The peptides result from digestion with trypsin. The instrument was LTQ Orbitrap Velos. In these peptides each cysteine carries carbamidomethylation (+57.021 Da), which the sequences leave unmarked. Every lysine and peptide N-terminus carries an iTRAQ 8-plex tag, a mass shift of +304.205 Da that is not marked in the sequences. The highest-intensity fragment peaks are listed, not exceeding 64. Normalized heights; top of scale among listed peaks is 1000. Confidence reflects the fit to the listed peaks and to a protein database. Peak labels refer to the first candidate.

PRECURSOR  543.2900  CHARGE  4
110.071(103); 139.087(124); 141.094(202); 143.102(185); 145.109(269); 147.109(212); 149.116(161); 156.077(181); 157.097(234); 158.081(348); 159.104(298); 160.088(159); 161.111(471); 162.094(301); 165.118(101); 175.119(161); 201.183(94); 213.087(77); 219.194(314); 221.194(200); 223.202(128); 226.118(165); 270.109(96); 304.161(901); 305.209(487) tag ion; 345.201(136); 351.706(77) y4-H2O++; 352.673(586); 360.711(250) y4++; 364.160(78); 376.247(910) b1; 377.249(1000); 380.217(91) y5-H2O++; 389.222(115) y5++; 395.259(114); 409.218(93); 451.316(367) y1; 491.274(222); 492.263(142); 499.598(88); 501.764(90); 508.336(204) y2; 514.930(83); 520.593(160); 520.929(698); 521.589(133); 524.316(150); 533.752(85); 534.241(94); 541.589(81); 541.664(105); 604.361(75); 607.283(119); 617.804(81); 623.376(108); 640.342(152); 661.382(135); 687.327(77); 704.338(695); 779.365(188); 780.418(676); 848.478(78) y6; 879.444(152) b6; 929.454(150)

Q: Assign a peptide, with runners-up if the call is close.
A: ATSNSNPQFAAGPDGK
Confidence: 0.99
Close rivals: none found

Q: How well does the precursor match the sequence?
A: The error is +1.5 ppm relative to the theoretical m/z of 543.2892.